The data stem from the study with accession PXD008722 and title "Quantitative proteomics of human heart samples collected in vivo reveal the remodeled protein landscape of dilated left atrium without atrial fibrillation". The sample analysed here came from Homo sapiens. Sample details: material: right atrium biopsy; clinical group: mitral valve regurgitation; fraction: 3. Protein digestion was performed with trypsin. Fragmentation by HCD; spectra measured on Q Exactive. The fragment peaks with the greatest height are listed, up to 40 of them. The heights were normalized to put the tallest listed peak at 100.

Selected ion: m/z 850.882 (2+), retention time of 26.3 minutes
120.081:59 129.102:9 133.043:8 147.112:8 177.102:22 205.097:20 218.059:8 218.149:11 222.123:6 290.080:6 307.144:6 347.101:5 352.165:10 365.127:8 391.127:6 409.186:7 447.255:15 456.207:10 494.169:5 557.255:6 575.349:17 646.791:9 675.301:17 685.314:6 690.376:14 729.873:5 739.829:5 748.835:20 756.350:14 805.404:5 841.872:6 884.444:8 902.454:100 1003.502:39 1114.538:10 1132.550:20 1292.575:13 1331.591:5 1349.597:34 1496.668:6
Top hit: GFFGC[Carbamidomethyl]ETPDDKTQAK (99%)
Modified residues: carbamidomethylation on C5
Molecular formula: C73H109N19O26S
Intensity explained: 95%
Bonds covered: 12 of 14
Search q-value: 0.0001
Taxon: Homo sapiens
Measured neutral mass: 1699.749 Da
Explained peaks: 902.454 = y8+, 120.081 = Imm-F, 1003.502 = y9+, 1349.597 = y12+, 177.102 = a2+, 748.835 = y13++, 1132.550 = y10+, 205.097 = b2+, 675.301 = y12++, 575.349 = y5+, 447.255 = y4+, 690.376 = y6+, 1292.575 = y11+, 218.149 = y2+, 1114.538 = y10-H2O+, 456.207 = PDDK internal, 352.165 = b3+, 129.102 = y1-H2O+, 646.791 = y11++, 218.059 = GC[Carbamidomethyl] internal, 365.127 = FGC[Carbamidomethyl] internal, 147.112 = y1+, 884.444 = y8-H2O+, 133.043 = Imm-C(cam), 409.186 = b4+, 290.080 = C[Carbamidomethyl]E internal, 391.127 = C[Carbamidomethyl]ET internal, 685.314 = PDDKTQ internal, 1496.668 = y13+, 841.872 = precursor-H2O++, 557.255 = PDDKT internal, 347.101 = GC[Carbamidomethyl]E internal, 739.829 = y13-H2O++, 805.404 = y7+, 494.169 = FGC[Carbamidomethyl]E internal, 1331.591 = y12-H2O+